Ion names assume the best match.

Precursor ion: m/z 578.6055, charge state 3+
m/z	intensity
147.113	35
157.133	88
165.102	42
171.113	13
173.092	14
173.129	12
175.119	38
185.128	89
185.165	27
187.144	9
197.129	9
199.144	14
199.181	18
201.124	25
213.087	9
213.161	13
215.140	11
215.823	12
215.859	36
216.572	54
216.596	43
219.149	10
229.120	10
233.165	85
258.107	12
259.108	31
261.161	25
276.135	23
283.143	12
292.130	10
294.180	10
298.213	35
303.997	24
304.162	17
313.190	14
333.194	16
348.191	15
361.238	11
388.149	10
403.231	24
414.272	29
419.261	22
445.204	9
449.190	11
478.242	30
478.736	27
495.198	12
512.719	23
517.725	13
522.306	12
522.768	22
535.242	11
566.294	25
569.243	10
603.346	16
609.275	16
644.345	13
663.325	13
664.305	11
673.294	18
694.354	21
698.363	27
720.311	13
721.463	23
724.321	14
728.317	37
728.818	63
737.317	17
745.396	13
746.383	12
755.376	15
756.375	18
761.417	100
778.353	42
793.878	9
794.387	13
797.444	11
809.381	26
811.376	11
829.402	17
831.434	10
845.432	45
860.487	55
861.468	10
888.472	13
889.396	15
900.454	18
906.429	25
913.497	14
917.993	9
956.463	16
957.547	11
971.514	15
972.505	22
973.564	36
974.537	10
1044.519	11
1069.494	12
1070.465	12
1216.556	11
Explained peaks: 147.11 y1 +K | 419.26 y4 +SGK | 663.33 y6 +DE | 778.35 y7 +D | 906.43 y8 +Q | 1069.49 y9 +Y | 535.24 y9^2 | 1216.56 y10 +F | 673.29 y11^2 +E | 737.32 y12^2 +Q | 793.88 y13^2 +L | 261.16 b2 +FL | 956.46 b7 | 889.40 y8-NH3 | 445.20 y8-NH3^2 | 664.31 y11-H2O^2 | 728.32 y12-H2O^2 | 728.82 y12-NH3^2 | 811.38 b6-NH3 | 233.17 a2
Sequence: FLQEFYQDDESGKK, probability 99%
Modifications: none | Intensity explained: 22% | Cleavages seen: 10 of 13 | Organism: Bos taurus | Order not shown by the fragments: D9-E10, S11-K13
Further peaks fit a co-eluting peptide: ALLVSANQTLK [z=2] - 185.13 b2 | 298.21 b3 | 603.35 y5 | 761.42 y7 | 860.49 y8 | 973.56 y9

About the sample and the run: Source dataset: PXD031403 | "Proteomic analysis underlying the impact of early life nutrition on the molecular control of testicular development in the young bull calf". The sample was obtained from Bos taurus. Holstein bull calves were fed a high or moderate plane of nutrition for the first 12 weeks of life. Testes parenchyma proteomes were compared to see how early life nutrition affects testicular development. Conditions of this sample: material: testes parenchyma. Digested with trypsin. Fragment spectra were generated by HCD and measured on Q Exactive.